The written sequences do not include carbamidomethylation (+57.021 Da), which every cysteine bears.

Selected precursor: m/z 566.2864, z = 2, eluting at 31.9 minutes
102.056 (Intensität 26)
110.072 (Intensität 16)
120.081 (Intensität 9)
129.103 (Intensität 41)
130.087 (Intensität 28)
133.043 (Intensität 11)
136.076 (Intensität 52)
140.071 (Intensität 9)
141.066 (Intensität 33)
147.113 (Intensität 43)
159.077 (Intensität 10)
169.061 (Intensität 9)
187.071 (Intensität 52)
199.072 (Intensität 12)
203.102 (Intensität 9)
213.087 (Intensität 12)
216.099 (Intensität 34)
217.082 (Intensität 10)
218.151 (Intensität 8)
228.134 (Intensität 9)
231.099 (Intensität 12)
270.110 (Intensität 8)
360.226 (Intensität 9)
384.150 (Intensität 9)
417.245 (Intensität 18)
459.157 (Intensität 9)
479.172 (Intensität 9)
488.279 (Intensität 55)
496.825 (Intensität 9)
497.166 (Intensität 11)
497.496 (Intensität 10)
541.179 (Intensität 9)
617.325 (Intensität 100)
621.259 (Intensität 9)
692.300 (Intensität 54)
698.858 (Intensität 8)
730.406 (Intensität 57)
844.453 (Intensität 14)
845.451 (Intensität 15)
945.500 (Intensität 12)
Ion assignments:
m/z 617.325: y6
m/z 730.406: y7
m/z 488.279: y5
m/z 187.071: b2
m/z 147.113: y1
m/z 129.103: y1-H2O
m/z 216.099: int(TN)
m/z 130.087: y1-NH3
m/z 102.056: imm. E
m/z 417.245: y4
m/z 845.451: y8 isotope
m/z 844.453: y8
m/z 945.500: y9
m/z 199.072: int(DT-H2O)
m/z 159.077: a2
m/z 217.082: int(DT)
m/z 384.150: b4-H2O
m/z 360.226: y3
m/z 169.061: b2-H2O
m/z 228.134: int(NL)
m/z 270.110: b3-H2O
Candidate peptides:
1) ADTNLEAGNVK (99%)
Theoretical neutral mass: 1130.5568 Da
Precursor error: +1.3 ppm
Intensity explained: 66%
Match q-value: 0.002
Precursor neutral mass: 1130.558 Da

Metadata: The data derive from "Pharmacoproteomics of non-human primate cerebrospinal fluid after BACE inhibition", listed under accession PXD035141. The sample material stems from Macaca mulatta. The sample: material: cerebrospinal fluid. Cleavage enzyme: trypsin. Instrument used: Q Exactive. Fragmentation used: HCD.